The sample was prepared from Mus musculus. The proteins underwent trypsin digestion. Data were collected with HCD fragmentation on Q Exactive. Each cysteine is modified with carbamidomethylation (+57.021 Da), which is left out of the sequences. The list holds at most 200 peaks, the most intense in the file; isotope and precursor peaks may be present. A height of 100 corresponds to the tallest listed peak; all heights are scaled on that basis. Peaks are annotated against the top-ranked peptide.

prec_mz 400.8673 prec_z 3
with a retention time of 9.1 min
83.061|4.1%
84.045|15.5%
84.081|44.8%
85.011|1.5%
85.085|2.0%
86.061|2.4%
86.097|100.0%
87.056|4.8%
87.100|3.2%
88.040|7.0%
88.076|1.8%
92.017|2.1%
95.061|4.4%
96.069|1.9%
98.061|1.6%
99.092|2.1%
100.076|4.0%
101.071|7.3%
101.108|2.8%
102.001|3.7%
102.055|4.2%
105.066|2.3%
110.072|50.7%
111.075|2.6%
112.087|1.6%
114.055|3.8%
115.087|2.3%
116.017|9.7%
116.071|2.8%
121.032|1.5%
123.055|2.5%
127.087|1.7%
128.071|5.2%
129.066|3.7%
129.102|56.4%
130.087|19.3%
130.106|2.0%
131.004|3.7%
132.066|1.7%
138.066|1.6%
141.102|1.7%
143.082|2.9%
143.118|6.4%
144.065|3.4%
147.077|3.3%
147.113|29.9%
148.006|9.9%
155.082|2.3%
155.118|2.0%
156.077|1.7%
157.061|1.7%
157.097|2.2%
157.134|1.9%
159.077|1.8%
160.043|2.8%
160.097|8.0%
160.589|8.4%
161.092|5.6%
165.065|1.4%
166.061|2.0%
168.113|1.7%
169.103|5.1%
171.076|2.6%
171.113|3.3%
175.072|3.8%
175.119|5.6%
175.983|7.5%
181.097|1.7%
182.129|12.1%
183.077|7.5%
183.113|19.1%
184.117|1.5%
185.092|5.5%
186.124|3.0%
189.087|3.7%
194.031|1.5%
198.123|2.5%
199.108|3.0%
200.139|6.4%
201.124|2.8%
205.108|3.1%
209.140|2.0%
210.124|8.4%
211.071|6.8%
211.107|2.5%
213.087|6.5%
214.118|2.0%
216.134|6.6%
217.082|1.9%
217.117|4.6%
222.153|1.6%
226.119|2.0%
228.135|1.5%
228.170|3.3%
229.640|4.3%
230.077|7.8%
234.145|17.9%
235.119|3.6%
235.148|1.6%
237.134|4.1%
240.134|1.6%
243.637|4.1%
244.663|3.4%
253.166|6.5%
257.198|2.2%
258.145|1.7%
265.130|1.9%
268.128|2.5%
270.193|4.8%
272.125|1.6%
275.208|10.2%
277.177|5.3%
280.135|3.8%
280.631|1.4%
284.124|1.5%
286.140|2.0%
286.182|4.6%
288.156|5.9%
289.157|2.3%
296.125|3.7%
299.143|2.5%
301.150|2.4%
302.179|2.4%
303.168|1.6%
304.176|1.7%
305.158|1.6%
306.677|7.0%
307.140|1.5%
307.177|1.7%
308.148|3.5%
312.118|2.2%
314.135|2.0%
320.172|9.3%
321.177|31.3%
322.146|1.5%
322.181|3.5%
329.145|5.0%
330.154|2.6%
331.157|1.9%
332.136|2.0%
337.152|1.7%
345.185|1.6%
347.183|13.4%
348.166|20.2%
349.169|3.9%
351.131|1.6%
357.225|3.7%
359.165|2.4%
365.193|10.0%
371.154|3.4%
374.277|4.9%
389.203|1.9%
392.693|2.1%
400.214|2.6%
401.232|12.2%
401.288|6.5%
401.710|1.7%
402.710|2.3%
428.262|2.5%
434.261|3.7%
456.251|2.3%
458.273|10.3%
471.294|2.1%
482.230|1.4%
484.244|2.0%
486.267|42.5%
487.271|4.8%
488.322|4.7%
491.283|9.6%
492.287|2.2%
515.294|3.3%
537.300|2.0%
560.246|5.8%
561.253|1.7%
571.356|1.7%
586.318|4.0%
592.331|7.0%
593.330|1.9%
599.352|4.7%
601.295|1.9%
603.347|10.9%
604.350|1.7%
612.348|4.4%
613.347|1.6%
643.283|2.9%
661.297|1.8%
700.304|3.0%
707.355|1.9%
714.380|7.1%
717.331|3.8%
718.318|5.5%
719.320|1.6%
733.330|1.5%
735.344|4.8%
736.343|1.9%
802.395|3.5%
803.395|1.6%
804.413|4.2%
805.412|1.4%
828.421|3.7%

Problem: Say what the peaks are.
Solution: [(147.113, "y1"), (234.145, "y2"), (321.177, "y3"), (434.261, "y4"), (491.283, "y5"), (592.331, "y6"), (707.355, "y7"), (804.413, "y8"), (402.710, "y8++"), (129.102, "y1-H2O"), (130.087, "y1-NH3"), (216.134, "y2-H2O"), (217.117, "y2-NH3"), (303.168, "y3-H2O"), (288.156, "y6-NH3++"), (296.125, "b5-H2O++"), (101.071, "a1"), (240.134, "int GIS-H2O"), (258.145, "int GIS"), (314.135, "int PDT"), (371.154, "int PDTG"), (484.244, "int PDTGI"), (84.045, "immonium Q-NH3"), (84.081, "immonium K-NH3"), (86.097, "immonium L/I"), (88.040, "immonium D"), (101.108, "immonium K"), (110.072, "immonium H"), (85.085, "immonium K-NH3 isotope"), (87.100, "immonium L/I isotope"), (111.075, "immonium H isotope"), (130.106, "y1-H2O isotope"), (235.148, "y2 isotope"), (322.181, "y3 isotope"), (492.287, "y5 isotope"), (593.330, "y6 isotope"), (805.412, "y8 isotope")]

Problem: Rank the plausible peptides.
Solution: QMHPDTGISSK
Reliability: 90%
Probable co-eluting peptide: LRSEIDNVKK, 3+, precursor 401.24. Ions: b2 270.193, y2 275.208, b3 357.225, y3 374.277, b4 486.267, y4 488.322, b5 599.352, y5 603.347, b6 714.380, b7 828.421